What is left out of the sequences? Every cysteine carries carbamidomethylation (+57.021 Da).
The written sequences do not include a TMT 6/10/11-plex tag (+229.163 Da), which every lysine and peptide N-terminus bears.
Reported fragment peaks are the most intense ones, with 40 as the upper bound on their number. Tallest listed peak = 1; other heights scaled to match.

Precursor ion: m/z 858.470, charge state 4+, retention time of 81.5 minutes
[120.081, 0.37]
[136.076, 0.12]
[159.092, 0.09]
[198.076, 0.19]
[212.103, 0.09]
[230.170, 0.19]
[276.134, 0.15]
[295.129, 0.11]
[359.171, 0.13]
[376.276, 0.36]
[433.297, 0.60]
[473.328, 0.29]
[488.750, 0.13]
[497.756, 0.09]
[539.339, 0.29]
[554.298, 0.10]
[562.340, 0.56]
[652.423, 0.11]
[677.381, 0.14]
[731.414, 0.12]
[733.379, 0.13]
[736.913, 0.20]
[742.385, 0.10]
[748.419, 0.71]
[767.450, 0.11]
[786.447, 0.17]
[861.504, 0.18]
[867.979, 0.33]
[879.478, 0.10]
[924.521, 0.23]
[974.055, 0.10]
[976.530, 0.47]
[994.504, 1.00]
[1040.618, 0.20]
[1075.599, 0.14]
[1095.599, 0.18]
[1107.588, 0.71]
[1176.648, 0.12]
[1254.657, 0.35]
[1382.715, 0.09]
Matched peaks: 376.276: y1 +K; 539.339: y2 +Y; 652.423: y3 +L; 767.450: y4 +D; 736.913: b9++; 786.447: b10++ +V; 867.979: b11++ +Y; 924.521: b12++ +I; 974.055: b13++ +V; 1095.599: b15++ +QD; 136.076: immonium Y; 230.170: whole tag
Call: APTIEQMKDVYIVQDLMETDLYK, 90%
Modified residues: only the fixed ones; Order not fixed by the main ion series: A1-D9, Q14-D15, L16-T19

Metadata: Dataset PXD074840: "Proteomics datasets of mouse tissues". Species of origin: Mus musculus. For digestion, trypsin was used. Fragmentation by HCD; spectra measured on Orbitrap Exploris 240.